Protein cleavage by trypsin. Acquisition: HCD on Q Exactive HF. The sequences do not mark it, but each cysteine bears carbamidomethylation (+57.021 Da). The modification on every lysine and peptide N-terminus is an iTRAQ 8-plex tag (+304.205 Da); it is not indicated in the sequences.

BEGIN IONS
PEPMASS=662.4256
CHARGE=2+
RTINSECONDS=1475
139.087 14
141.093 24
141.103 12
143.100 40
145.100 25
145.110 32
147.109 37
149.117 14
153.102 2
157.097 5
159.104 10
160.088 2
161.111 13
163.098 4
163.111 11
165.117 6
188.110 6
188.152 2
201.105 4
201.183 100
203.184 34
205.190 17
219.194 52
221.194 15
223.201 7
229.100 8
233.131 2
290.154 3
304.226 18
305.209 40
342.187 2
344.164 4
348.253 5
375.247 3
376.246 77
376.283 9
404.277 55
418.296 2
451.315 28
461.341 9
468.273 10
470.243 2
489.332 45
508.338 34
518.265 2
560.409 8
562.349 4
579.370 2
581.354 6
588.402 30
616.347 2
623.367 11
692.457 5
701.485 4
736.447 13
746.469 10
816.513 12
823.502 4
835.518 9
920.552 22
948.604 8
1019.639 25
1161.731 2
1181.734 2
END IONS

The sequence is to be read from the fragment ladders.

Precursor m/z 662.4256 at 2+ works out to 1322.837 Da neutral mass.

y series, C-terminal end first, starting from the mass of water plus a proton (19.018):
y1 451.315: +432.297 = K(+304.21)
y2 508.338: +57.023 = G
y3 623.367: +115.029 = D
y4 736.447: +113.080 = L/I
y5 835.518: +99.071 = V
y6 948.604: +113.086 = L/I
The whole peptide (MH+) lies 375.24 above the last y ion, matching A with the terminal +304.21

b ladder from the N-terminus, baseline proton = 1.007:
b1 376.246: +375.239 = A with the terminal +304.21
b2 489.332: +113.086 = L/I
b3 588.402: +99.070 = V
b4 701.485: +113.083 = L/I
b5 816.513: +115.028 = D
From the final b ion to the whole peptide (MH+ minus water): 489.32 = a gap that may be G + K(+304.21) (this step gives no order)

ALVLDGK, calculated mass 1322.838 Da, is the peptide that was matched. The mass differences alone cannot distinguish L from I.

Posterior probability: 0.99
Peak identities: 451.315 -> y1, 508.338 -> y2, 623.367 -> y3, 736.447 -> y4, 835.518 -> y5, 948.604 -> y6, 376.246 -> b1, 489.332 -> b2, 588.402 -> b3, 701.485 -> b4, 816.513 -> b5, 348.253 -> a1, 461.341 -> a2, 560.409 -> a3, 305.209 -> tag ion